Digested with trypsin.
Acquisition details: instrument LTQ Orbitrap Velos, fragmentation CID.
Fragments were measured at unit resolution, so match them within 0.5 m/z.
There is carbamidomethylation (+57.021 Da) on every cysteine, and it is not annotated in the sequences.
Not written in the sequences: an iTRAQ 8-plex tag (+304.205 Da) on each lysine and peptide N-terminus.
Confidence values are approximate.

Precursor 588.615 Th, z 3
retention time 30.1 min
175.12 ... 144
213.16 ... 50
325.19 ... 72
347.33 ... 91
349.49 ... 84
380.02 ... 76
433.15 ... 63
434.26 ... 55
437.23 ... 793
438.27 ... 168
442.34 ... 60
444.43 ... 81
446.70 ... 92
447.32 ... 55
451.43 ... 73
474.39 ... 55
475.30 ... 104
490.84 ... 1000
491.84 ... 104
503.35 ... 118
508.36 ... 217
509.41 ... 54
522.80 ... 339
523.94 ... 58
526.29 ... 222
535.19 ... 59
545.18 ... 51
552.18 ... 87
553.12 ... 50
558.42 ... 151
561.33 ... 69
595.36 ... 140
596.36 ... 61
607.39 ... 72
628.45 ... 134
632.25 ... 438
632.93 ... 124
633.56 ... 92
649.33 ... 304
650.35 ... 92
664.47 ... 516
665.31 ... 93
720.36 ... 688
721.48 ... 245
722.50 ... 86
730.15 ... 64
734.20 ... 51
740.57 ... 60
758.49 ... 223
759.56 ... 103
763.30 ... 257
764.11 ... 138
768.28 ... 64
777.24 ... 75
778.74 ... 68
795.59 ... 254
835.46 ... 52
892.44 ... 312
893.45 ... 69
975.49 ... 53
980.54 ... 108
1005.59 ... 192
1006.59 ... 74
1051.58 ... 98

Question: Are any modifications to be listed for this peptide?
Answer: Yes, oxidation on M4.

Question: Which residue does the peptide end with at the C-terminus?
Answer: Arginine (R)

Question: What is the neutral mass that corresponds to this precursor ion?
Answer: 1762.823 Da, where the mass equals 3 times (m/z − 1.00728).

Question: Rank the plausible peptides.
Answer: RYTM[+15.9949]GDAPDFDR, 99%

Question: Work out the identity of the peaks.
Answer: 175.12 = y1, 325.19 = y5(2+), 437.23 = y3, 438.27 = y3 M+1, 446.70 = y8(2+), 522.80 = b6(2+), 535.19 = y4-17, 552.18 = y4, 558.42 = b7(2+), 632.25 = y5-17, 649.33 = y5, 650.35 = y5 M+1, 664.47 = b9(2+), 720.36 = y6, 721.48 = y6 M+1, 795.59 = b11(2+), 835.46 = y7, 892.44 = y8, 893.45 = y8 M+1